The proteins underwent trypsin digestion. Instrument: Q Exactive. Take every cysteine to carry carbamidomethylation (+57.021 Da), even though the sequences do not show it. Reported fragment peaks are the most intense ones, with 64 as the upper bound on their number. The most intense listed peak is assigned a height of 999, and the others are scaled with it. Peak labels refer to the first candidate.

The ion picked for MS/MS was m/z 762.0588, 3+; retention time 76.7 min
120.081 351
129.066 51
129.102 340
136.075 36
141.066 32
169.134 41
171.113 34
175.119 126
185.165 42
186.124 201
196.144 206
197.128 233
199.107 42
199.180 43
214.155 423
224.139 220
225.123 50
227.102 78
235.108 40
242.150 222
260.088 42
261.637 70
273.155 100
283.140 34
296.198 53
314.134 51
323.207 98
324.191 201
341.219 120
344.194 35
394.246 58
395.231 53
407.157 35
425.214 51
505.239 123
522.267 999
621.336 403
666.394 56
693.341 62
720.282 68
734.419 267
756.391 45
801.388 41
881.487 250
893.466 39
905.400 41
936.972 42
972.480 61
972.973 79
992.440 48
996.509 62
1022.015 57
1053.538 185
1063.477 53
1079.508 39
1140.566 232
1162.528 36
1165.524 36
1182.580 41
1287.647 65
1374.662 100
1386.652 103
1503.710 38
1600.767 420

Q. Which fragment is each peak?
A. y1 at 175.12, y3 at 425.21, y4 at 522.27, y4 2+ at 261.64, y5 at 621.34, y6 at 734.42, y7 at 881.49, y8 at 996.51, y9 at 1053.54, y10 at 1140.57, y11 at 1287.65, y12 at 1374.66, y13 at 1503.71, y14 at 1600.77, y18 2+ at 972.48, y19 2+ at 1022.02, b2 at 242.15, b3 at 341.22, y4-NH3 at 505.24, b2-H2O at 224.14, b2-NH3 at 225.12, b3-H2O at 323.21, b3-NH3 at 324.19, b4-H2O at 394.25, b4-NH3 at 395.23, b7-H2O at 666.39, b9-NH3 at 893.47, b14-NH3 at 1386.65, b14-H2O 2+ at 693.34, a2 at 214.16, parent-NH3 3+ at 756.39, VP-CO internal at 169.13, VA internal at 171.11, GK internal at 186.12, VP internal at 197.13, PE-CO internal at 199.11, PE internal at 227.10, SF internal at 235.11, SGD internal at 260.09, SGK internal at 273.16, PES internal at 314.13, ASGK internal at 344.19, FSGD internal at 407.16, Imm-F at 120.08, Imm-Y at 136.08

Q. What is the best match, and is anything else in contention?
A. QLVASGKPESFSGDFLVPSYR
Probability correct: 99%

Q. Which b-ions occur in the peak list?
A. b2 and b3.